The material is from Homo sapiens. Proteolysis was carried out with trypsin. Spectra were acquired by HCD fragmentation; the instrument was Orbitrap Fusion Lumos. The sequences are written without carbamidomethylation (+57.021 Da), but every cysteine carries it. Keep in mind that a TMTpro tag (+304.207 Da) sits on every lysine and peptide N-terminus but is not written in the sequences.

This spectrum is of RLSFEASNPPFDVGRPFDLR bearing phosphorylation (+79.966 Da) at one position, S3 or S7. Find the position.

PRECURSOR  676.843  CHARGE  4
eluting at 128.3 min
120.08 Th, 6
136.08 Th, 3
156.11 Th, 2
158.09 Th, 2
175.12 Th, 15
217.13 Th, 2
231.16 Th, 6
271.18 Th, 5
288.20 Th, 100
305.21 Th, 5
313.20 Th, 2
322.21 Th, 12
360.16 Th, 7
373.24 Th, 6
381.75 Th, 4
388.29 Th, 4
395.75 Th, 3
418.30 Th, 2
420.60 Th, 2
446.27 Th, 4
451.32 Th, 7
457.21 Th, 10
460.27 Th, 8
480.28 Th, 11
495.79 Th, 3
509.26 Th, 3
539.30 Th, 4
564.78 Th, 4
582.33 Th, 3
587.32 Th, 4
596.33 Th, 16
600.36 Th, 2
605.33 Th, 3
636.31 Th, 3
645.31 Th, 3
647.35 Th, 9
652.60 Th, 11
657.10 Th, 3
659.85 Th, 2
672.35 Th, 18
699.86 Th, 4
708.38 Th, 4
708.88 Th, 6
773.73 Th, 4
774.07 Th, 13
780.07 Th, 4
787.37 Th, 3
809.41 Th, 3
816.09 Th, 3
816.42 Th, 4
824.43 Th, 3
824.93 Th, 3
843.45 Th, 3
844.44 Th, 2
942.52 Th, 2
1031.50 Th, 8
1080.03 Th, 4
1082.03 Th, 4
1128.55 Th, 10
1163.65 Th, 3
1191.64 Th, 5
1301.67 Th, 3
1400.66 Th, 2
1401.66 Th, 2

When tested against b(5)++ at 509.26 and y(15)++ at 844.44, the placement at S3 holds and the placement at S7 does not. The modification resides on S3; written in full, RLS(+79.97)FEASNPPFDVGRPFDLR.

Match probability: 99%
Labelled peaks:
y(2)	288.20
precursor-H2O++++	672.35
b(8)-H3PO4++	596.33
y(1)	175.12
b(3)-H3PO4++	322.21
y(8)++	480.28
int(PPFD)	457.21
y(5)	647.35
b(5)-H3PO4++	460.27
int(PFD)	360.16
b(1)++	231.16
y(12)++ isotope	708.88
immonium F	120.08
y(2)-NH3	271.18
b(8)-H3PO4	1191.64
cleaved tag	305.21
b(7)-H3PO4++	539.30
y(12)-NH3++	699.86
y(12)++	708.38
b(5)++	509.26
b(12)-H3PO4++ isotope	824.93
b(8)-H2O++	636.31
y(7)-NH3	843.45
b(6)-H3PO4++	495.79
b(8)++	645.31
y(11)-NH3	1301.67
b(12)-H3PO4++	824.43
b(4)-H3PO4++	395.75
y(1)-NH3	158.09
int(VGR)	313.20
y(8)-NH3	942.52
y(11)++	659.85
y(15)++	844.44